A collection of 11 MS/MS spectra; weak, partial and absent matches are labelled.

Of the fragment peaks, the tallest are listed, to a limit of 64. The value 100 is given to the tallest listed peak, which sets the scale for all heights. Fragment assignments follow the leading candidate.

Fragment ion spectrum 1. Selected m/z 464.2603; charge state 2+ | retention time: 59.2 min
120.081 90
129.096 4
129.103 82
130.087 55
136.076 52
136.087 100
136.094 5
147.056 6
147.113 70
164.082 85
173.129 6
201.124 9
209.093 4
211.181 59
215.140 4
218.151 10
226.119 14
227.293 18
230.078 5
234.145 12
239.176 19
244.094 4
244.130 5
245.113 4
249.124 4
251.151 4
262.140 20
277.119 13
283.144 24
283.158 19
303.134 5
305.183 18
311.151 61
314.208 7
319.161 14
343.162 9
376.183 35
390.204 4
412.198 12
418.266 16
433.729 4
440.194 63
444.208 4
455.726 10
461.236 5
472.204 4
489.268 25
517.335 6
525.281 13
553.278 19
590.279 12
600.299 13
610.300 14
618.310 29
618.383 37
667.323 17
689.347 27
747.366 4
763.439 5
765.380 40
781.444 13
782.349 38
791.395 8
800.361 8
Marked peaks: nothing assigned
Sequences that fit: not identified
Precursor neutral mass: 926.506 Da

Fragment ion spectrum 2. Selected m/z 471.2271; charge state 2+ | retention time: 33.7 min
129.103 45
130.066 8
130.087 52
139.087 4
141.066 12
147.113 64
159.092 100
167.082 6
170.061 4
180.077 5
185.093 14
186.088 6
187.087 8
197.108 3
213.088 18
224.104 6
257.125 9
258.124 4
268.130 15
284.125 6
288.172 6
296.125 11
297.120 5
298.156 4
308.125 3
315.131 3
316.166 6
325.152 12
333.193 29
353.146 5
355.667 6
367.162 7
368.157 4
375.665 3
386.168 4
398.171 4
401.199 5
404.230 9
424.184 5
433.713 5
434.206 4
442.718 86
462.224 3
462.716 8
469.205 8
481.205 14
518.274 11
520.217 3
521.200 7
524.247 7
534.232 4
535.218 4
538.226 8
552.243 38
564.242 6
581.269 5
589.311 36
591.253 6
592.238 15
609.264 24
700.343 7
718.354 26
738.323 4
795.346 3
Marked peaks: nothing assigned
Sequences that fit: no confident match
Precursor neutral mass: 940.440 Da

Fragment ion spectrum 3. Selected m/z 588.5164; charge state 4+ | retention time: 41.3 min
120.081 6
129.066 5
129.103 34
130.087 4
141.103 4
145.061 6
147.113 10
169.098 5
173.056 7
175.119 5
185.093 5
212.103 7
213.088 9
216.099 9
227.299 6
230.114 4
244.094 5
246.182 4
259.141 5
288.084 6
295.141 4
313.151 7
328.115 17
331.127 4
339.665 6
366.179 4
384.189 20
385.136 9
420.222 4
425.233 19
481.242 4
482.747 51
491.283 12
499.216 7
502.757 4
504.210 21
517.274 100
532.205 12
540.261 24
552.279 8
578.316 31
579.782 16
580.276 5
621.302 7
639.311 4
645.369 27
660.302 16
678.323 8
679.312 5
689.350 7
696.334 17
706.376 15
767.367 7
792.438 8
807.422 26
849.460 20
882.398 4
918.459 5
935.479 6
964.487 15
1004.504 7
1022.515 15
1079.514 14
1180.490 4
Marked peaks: nothing assigned
Sequences that fit: unknown
Precursor neutral mass: 2350.036 Da

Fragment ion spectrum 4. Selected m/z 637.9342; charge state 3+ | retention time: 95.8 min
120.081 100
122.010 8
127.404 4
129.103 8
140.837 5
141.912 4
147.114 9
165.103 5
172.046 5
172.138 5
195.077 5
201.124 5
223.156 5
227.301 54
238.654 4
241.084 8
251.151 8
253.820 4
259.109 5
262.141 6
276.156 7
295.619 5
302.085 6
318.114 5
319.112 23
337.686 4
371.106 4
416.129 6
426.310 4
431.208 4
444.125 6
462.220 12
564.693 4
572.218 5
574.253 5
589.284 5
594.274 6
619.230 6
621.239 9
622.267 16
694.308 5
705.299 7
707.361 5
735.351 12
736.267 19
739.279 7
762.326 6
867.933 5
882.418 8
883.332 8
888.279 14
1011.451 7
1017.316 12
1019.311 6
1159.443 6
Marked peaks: 147.114 -> y1 +K | 276.156 -> y2 +E | 621.239 -> y5 +DDD | 736.267 -> y6 +D | 883.332 -> y7 +F | 1159.443 -> y9 +FE | 705.299 -> y11^2 +HL | 129.103 -> y1-18 | 241.084 -> b2-18 | 622.267 -> b5-18 | 735.351 -> b6-18 | 882.418 -> b7-18 | 1011.451 -> b8-18 | 223.156 -> internal-LH-28 | 251.151 -> internal-LH | 120.081 -> immonium F
Sequences that fit:
#1 EEMLHLFEFDDDDEK - 0.95
Calculated mass: 1910.7880 Da | Precursor mass error: -3.8 ppm | Precursor neutral mass: 1910.781 Da

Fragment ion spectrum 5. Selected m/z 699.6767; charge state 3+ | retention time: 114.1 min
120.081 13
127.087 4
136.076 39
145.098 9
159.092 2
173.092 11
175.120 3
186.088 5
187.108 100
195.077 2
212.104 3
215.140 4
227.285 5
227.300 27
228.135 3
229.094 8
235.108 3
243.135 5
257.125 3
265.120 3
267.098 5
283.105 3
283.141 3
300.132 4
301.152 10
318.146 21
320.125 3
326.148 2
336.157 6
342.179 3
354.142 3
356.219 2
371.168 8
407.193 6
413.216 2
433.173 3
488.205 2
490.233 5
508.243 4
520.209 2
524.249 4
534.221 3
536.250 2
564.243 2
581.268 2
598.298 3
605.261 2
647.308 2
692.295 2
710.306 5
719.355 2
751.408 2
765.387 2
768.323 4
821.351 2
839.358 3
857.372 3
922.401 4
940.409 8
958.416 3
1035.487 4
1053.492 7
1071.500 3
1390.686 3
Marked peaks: nothing assigned
Sequences that fit: not identified
Precursor neutral mass: 2096.008 Da

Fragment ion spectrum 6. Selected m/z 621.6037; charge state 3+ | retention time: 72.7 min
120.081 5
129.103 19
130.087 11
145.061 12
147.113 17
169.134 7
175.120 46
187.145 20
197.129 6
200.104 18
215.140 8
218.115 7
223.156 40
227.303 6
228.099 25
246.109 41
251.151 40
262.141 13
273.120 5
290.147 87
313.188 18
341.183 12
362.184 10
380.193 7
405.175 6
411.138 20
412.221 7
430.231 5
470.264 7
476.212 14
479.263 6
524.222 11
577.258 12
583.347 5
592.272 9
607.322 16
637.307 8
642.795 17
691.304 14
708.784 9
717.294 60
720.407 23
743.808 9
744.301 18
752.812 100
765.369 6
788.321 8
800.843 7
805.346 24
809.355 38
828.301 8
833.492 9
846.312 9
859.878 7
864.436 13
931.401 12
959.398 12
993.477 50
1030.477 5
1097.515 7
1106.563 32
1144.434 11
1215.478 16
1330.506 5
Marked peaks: nothing assigned
Sequences that fit: not identified
Precursor neutral mass: 1861.789 Da

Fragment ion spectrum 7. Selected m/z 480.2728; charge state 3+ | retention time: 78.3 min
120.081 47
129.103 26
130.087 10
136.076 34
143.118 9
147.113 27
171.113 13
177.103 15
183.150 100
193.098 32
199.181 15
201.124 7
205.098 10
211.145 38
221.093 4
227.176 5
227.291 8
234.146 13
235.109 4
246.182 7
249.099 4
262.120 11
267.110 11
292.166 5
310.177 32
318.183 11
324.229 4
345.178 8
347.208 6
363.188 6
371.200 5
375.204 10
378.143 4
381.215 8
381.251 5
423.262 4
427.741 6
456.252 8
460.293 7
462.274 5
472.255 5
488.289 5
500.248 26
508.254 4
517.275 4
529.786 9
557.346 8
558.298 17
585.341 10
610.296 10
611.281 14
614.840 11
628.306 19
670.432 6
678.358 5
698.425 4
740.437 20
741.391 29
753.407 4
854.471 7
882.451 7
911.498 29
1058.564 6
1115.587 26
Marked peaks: nothing assigned
Sequences that fit: unidentified
Precursor neutral mass: 1437.797 Da

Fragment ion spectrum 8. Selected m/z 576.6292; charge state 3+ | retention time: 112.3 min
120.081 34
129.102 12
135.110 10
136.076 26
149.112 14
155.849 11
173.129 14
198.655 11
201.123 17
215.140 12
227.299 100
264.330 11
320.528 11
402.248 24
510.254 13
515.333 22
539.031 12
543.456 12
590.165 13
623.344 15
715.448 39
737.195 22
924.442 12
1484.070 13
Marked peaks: 510.254 -> y4 | 623.344 -> y5 +L | 924.442 -> y8 +GED | 215.140 -> b2 +LT | 129.102 -> y1-18 | 201.123 -> y2-17 | 120.081 -> immonium F | 136.076 -> immonium Y
Sequences that fit:
#1 LTFLDLTGEDLYEAK - 0.90
Calculated mass: 1726.8665 Da | Precursor mass error: -0.4 ppm | Precursor neutral mass: 1726.866 Da

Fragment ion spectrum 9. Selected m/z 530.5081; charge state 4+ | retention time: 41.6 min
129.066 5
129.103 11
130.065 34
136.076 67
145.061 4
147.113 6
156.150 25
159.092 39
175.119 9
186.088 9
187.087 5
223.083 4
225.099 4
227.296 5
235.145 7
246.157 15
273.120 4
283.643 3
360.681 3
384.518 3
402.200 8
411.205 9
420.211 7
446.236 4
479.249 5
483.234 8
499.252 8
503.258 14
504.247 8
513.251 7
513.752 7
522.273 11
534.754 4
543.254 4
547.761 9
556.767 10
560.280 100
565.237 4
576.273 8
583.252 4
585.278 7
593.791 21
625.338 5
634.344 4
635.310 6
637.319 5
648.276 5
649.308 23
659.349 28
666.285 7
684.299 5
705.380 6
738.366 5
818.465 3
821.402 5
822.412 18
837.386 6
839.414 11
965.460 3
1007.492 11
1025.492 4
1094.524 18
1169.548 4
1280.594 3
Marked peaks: nothing assigned
Sequences that fit: unknown
Precursor neutral mass: 2118.003 Da

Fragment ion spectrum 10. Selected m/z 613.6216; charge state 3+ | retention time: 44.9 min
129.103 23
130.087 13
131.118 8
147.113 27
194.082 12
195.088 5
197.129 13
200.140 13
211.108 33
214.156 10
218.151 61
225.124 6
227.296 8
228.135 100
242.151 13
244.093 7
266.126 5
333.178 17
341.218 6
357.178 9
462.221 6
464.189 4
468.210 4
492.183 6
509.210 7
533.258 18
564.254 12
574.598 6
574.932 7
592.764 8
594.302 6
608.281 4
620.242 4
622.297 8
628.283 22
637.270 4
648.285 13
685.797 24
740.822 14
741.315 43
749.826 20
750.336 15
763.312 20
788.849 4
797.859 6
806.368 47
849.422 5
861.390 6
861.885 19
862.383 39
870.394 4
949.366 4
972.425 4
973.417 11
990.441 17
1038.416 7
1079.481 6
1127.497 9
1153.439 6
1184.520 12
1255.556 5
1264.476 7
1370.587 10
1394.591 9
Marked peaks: nothing assigned
Sequences that fit: none found
Precursor neutral mass: 1837.843 Da

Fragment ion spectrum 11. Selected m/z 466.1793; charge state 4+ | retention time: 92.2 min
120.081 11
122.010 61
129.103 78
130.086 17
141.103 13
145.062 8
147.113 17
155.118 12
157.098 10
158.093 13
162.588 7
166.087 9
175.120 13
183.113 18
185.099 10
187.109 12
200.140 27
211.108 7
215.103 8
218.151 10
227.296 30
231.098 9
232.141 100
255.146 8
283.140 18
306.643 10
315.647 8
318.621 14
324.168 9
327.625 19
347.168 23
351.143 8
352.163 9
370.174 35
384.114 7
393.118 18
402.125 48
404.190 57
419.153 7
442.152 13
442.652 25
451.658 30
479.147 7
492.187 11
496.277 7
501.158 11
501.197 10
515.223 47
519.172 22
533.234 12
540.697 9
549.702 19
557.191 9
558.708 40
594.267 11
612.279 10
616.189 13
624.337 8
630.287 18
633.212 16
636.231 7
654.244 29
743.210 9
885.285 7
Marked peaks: nothing assigned
Sequences that fit: unidentified
Precursor neutral mass: 1860.688 Da

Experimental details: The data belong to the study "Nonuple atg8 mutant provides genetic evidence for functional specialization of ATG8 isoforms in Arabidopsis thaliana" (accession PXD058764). Sample organism: Arabidopsis thaliana. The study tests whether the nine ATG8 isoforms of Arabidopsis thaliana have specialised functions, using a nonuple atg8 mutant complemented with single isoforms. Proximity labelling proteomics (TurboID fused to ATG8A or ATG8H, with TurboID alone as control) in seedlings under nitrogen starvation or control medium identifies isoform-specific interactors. Conditions of this sample: strain: Col-0; material: seedlings, 7-day-old; extract: streptavidin pull-down of biotinylated proteins, on-bead trypsin digest. Proteolytic enzyme: trypsin. Mass spectrometer Orbitrap Exploris 480, fragmentation HCD.